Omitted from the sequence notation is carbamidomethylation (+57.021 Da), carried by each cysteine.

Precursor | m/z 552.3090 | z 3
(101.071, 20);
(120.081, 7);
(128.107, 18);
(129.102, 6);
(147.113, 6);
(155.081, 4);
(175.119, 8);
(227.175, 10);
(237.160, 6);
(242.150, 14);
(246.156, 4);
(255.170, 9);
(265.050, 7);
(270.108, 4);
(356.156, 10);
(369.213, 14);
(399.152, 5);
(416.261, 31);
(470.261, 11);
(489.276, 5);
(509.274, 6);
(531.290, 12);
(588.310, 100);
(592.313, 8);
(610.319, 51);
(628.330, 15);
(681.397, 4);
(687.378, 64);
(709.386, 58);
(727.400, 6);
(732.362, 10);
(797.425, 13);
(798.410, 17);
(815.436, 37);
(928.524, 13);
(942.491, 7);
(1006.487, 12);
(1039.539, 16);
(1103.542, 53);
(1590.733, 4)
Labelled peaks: {"Imm-Q": 101.071, "a1": 128.107, "y1": 175.119, "a2": 227.175, "b2-H2O": 237.160, "internal LQ": 242.150, "y2": 246.156, "b2": 255.170, "b3": 369.213, "y4": 416.261, "b4": 470.261, "b5-H2O": 509.274, "y5": 531.290, "y6": 588.310, "b6-H2O": 610.319, "b6": 628.330, "y7": 687.378, "b7-H2O": 709.386, "b7": 727.400, "y8-H2O": 797.425, "y8-NH3": 798.410, "y8": 815.436, "y9": 928.524}
Leading candidate: (ac)-IVNTGTVLQVGDGIAR
Posterior probability: 85%
Chemical formula: C71H123N21O24 | Share of listed intensity explained: 76% | Backbone bonds with an ion: 12 of 15 | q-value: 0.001 | Neutral mass: 1653.905 Da | Residues the ladder does not order: I1-V2, G5-T6, G13-I14

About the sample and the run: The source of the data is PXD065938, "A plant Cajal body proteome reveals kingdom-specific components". The sample was taken from Nicotiana benthamiana. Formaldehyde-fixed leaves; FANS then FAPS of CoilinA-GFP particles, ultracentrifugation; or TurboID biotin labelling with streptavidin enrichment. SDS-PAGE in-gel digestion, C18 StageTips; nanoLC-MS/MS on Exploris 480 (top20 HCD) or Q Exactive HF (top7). Experimental condition: material: leaf nuclear fractions and isolated Cajal bodies; extract: fluorescence-activated sorted nuclei and particles, crosslink reversed; method: label-free, Orbitrap Exploris 480, top20 HCD; pooled peak list. The digestion used trypsin. Where isotope peaks gave a fragment's charge, it was converted to its singly charged m/z.